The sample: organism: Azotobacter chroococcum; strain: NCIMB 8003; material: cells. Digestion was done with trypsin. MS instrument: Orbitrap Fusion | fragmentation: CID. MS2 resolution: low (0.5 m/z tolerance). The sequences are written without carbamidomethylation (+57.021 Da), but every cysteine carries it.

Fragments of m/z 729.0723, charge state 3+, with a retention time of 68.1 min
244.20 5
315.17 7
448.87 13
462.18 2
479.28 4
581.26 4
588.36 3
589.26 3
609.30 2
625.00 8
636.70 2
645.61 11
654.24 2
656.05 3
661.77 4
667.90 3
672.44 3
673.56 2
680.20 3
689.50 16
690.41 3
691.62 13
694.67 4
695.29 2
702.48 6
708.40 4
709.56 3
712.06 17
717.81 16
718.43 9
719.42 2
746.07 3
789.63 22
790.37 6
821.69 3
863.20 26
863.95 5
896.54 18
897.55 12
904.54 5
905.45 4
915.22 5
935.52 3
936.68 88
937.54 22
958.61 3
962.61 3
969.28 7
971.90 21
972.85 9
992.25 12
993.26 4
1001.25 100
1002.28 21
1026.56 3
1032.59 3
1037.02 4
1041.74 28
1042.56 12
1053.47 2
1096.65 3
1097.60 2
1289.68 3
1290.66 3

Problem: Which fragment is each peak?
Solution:
244.20	y2
896.54	y7
448.87	y7 2+
1096.65	y9
1001.25	y17 2+
691.62	y18 3+
790.37	b7
1289.68	b12
645.61	b12 2+
915.22	b16 2+
971.90	b17 2+
689.50	y12-H2O 2+
992.25	y17-H2O 2+
897.55	y7 isotope

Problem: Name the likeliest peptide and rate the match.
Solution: IAPEHLELSVAEPQQWLPK
Estimated confidence: near certain
Could also be: none in contention

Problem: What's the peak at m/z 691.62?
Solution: m/z 691.62: y18 3+, the last 18 residues (APEHLELSVAEPQQWLPK), charge 3+.